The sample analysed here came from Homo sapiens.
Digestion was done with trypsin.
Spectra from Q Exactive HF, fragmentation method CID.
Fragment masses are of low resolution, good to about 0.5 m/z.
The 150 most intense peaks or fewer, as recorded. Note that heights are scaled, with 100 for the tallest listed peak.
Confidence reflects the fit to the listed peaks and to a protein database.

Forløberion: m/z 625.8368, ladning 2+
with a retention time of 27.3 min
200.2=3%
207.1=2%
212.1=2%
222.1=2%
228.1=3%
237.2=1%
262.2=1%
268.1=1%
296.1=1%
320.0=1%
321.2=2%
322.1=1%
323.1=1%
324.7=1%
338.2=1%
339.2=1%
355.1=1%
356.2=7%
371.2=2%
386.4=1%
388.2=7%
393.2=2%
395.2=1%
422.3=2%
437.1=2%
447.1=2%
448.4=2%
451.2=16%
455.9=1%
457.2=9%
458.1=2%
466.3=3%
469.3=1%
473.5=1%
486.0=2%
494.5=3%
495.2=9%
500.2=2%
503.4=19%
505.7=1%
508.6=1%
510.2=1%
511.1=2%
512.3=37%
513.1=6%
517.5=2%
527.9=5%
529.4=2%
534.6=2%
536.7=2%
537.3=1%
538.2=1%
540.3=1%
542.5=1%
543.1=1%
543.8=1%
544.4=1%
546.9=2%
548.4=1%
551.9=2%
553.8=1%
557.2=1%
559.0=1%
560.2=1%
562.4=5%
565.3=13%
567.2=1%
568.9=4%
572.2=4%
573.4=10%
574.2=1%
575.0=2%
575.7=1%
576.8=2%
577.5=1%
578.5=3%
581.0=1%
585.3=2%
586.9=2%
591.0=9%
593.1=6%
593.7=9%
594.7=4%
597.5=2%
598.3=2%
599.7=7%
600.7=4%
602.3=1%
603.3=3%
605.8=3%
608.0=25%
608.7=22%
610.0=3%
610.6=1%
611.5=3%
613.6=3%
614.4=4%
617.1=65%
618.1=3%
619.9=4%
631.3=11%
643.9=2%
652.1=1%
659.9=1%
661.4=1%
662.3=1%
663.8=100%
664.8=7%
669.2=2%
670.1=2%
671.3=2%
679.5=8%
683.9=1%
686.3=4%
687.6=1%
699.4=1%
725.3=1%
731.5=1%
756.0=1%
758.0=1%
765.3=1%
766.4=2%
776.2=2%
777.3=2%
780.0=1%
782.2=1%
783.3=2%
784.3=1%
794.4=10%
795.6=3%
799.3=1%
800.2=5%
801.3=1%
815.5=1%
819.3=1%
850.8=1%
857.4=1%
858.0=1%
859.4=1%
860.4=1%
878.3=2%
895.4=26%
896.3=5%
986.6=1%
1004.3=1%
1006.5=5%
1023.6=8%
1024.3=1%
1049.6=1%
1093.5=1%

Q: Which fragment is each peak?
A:
ion	m/z
y1 +K(tmtpro)	451.2
y2 +N	565.3
y3 +N	679.5
y4 +D	794.4
y5 +T	895.4
y6 +Q	1023.6
y6++	512.3
y7++ +I	568.9
b2 +NI	228.1
b3 +Q	356.2
b4 +T	457.2
b5 +D	572.2
b6 +N	686.3
b7 +N	800.2
y4-NH3	777.3
y6-NH3	1006.5
y6-H2O++	503.4
a2	200.2
p-H2O++	617.1
b4 13C	458.1
y4 13C	795.6
b7 13C	801.3
y5 13C	896.3

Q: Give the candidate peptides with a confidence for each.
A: NIQTDNNK(tmtpro)
Assignment confidence: firm

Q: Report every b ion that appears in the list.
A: b2, b3, b4, b5, b6 and b7.

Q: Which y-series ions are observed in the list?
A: y1, y2, y3, y4, y5, y6 and y7.